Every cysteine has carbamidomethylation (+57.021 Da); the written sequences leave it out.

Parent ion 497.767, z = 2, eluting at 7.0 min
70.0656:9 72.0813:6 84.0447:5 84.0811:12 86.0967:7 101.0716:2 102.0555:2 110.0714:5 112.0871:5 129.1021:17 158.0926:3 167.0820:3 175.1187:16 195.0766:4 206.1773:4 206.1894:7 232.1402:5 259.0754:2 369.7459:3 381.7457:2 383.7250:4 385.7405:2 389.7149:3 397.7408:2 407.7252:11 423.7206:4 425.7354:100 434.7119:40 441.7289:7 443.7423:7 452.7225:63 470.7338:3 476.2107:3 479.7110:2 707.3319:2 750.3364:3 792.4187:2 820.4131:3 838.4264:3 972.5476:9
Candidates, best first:
- RAFATCLR (long shot)
Observed mass: 993.519 Da
Peak labels:
m/z 86.0967: imm L/I
m/z 112.0871: imm R-NH3
m/z 158.0926: y(1)-NH3
m/z 175.1187: y(1)
m/z 707.3319: b(6)
m/z 792.4187: a(7)
m/z 820.4131: b(7)
m/z 838.4264: y(7)

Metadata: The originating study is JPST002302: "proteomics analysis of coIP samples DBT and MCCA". Sample source (organism): Mus musculus. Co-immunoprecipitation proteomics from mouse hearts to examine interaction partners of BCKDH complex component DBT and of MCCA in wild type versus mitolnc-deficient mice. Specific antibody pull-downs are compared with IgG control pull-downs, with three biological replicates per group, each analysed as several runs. Experimental condition: genotype: wild type; treatment: IgG control pull-down. The digestion used trypsin. MS/MS on Q Exactive, fragmentation by HCD.